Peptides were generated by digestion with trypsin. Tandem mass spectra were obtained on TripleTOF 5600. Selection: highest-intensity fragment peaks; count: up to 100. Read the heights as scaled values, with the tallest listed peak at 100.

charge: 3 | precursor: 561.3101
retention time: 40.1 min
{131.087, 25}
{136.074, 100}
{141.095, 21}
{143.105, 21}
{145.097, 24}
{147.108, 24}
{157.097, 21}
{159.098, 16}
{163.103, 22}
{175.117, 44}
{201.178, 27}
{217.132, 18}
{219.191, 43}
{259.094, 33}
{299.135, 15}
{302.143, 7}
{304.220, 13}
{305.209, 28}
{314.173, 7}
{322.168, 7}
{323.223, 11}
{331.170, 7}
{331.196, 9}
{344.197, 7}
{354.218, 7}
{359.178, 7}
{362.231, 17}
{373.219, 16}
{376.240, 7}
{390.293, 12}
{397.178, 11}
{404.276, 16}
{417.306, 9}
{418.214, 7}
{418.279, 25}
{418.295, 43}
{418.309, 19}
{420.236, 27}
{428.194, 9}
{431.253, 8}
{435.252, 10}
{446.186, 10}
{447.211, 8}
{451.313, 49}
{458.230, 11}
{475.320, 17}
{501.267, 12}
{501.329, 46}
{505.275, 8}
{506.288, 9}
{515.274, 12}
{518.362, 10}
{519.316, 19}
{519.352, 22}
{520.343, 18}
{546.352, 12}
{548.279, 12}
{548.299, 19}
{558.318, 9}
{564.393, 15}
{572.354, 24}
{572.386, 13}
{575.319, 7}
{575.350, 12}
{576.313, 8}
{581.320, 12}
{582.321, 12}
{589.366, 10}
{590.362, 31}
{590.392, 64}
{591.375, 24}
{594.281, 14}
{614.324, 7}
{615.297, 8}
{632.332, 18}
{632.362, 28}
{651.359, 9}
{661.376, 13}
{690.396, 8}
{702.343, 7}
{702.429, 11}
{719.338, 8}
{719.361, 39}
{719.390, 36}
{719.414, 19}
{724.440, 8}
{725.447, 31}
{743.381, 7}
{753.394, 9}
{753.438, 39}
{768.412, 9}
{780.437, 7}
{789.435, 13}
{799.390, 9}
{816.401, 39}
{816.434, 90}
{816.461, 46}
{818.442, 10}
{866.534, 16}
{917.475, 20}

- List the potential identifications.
  [+304.2054]-ITAYLPSGGPFVR
Probability correct: 0.99

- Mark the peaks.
  136.074 is imm. Y | 175.117 is y1 | 299.135 is internal-PSGG | 344.197 is internal-PFV | 418.295 is b1 | 501.329 is b2-H2O | 519.352 is b2 | 558.318 is y5-NH3 | 575.319 is y5 | 582.321 is y11++ | 590.392 is b3 | 632.362 is y6 | 702.343 is y7-NH3 | 719.390 is y7 | 753.438 is b4 | 816.434 is y8 | 866.534 is b5

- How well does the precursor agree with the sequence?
  The deviation from the calculated m/z of 561.3241 is -25.0 ppm.

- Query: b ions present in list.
  b1, b2, b3, b4 and b5.

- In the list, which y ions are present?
  y1, y5, y6, y7, y8 and y11.

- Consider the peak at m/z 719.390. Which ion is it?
  Ion: y7. m/z: 719.390. Corresponds to the last 7 residues (SGGPFVR), charge 1+.